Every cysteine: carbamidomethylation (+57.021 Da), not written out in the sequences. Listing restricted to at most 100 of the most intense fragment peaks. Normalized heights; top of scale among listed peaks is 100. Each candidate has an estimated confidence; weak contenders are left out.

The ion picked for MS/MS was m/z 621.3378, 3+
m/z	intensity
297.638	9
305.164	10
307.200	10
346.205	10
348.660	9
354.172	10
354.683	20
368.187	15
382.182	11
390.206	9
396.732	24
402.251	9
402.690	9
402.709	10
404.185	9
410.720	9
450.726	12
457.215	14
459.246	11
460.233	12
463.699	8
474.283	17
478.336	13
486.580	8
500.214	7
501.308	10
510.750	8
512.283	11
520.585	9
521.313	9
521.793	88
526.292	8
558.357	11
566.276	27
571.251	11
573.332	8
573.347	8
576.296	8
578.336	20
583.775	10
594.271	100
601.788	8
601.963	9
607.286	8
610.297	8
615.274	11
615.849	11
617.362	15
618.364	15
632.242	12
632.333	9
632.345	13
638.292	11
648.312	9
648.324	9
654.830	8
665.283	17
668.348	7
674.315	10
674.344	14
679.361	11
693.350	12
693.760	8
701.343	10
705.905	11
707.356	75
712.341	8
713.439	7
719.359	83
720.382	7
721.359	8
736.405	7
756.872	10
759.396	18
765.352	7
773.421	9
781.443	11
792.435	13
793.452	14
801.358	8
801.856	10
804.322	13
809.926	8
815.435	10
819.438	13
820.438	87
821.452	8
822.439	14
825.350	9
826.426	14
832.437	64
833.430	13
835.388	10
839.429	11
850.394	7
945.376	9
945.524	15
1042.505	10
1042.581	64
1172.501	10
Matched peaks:
- y5, 632.333
- y6 +S, 719.359
- y7 +L, 832.437
- y8 +L, 945.524
- y9 +P, 1042.581
- y9²⁺, 521.793
- y10²⁺ +I, 578.336
- y14²⁺, 826.426
- b4, 457.215
- b5 +H, 594.271
- b5²⁺, 297.638
- b6 +L, 707.356
- b7 +I, 820.438
- b7²⁺, 410.720
- b8²⁺ +P, 459.246
- b11²⁺ +LLS, 615.849
- y6-H2O, 701.343
- b14-NH3²⁺, 792.435
- a5, 566.276
- a6, 679.361
Match: PLDMHLIPLLSEQLDK
Confidence: 0.99
Mods: none
Molecular formula: C84H140N20O25S
Explained intensity: 47%
Bonds covered: 9 of 15
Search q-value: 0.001
Measured neutral mass: 1860.992 Da
Stretches of unproven order: P1-L2, D3-M4, E12-K16

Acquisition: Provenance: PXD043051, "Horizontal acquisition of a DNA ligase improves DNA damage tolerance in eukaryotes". Biological source: Adineta vaga. Conditions of this sample: material: whole animal soluble protein extract. Enzyme: trypsin. Acquisition instrument: timsTOF Pro.